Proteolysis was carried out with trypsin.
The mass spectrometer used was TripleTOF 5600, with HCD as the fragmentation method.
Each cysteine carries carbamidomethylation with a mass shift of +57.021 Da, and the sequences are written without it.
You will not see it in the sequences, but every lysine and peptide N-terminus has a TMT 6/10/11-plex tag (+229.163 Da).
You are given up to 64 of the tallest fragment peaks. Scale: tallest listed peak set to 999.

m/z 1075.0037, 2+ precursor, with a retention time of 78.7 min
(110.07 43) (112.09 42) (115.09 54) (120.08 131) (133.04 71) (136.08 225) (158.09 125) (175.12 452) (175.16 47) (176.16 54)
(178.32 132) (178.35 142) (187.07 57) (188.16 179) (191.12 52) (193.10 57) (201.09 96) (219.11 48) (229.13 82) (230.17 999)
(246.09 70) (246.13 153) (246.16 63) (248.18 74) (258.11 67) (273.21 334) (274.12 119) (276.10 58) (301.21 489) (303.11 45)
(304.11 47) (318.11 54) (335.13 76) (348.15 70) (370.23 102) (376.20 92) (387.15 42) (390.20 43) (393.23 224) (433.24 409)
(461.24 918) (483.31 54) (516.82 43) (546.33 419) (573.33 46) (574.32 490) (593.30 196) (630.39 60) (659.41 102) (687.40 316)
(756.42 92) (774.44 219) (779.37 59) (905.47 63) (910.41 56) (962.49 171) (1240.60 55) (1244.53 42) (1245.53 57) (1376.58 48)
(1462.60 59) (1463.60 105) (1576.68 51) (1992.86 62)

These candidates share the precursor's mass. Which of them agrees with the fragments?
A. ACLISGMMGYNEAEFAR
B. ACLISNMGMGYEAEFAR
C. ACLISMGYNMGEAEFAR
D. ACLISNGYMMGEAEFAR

C, peptide ACLISMGYNMGEAEFAR.

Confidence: 0.99
Annotation: immonium R-NH3 112.09, immonium F 120.08, immonium C(cam) 133.04, immonium Y 136.08, y(1)-NH3 158.09, y(1) 175.12, int(GE) 187.07, int(FA-CO) 191.12, int(EA) 201.09, int(FA) 219.11, y(2)-NH3 229.13, intact tag 230.17, int(NM) 246.09, int(CL-CO) 246.13, y(2) 246.16, int(GEA) 258.11, a(1) 273.21, int(CL) 274.12, int(SMG) 276.10, b(1) 301.21, int(NMG) 303.11, int(MGE) 318.11, int(GYN) 335.13, int(AEF) 348.15, y(3)-NH3 376.20, int(GEAE) 387.15, y(3) 393.23, a(2) 433.24, b(2) 461.24, a(3) 546.33, b(3) 574.32, y(5) 593.30, a(4) 659.41, b(4) 687.40, b(5)-H2O 756.42, b(5) 774.44, y(7) 779.37, b(6) 905.47, y(8) 910.41, b(7) 962.49, y(11) 1244.53, y(11) M+1 1245.53, y(13) 1462.60, y(13) M+1 1463.60